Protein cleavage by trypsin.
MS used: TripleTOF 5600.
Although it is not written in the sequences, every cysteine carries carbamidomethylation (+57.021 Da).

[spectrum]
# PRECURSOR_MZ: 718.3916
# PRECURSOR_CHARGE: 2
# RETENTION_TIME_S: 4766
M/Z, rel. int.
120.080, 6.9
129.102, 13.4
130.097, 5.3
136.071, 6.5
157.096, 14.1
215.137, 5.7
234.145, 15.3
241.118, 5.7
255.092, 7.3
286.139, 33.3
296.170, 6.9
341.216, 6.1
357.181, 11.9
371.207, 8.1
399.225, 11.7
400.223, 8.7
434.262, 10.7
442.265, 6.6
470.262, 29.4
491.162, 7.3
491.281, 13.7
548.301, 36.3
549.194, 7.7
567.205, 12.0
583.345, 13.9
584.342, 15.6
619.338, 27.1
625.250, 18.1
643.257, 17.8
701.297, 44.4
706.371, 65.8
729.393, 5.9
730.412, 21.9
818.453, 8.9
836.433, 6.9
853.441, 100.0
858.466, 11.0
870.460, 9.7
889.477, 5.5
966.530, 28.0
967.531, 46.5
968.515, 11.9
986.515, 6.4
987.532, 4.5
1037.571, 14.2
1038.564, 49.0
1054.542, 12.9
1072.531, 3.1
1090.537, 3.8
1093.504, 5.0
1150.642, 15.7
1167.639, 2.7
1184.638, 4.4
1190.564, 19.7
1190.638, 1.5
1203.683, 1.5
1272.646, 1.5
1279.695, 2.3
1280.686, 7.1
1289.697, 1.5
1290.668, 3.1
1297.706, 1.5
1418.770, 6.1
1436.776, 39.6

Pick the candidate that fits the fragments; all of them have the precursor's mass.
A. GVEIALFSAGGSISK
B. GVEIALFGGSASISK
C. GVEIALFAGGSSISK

The answer is GVEIALFSAGGSISK, option A. Count of matched b and y ions: 18 for A, 15 for B and 16 for C.

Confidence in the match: firm, 99%
Fragment assignments: y2+ at 234.15 | y4+ at 434.26 | y5+ at 491.28 | y6+ at 548.30 | y7+ at 619.34 | y8+ at 706.37 | y9+ at 853.44 | y10+ at 966.53 | y11+ at 1037.57 | y12+ at 1150.64 | y13+ at 1279.70 | b2+ at 157.10 | b3+ at 286.14 | b4+ at 399.23 | b5+ at 470.26 | b6+ at 583.35 | b7+ at 730.41 | b14+ at 1289.70 | b9-H2O+ at 870.46 | b13-H2O+ at 1184.64 | a2+ at 129.10 | a5+ at 442.27 | F immonium at 120.08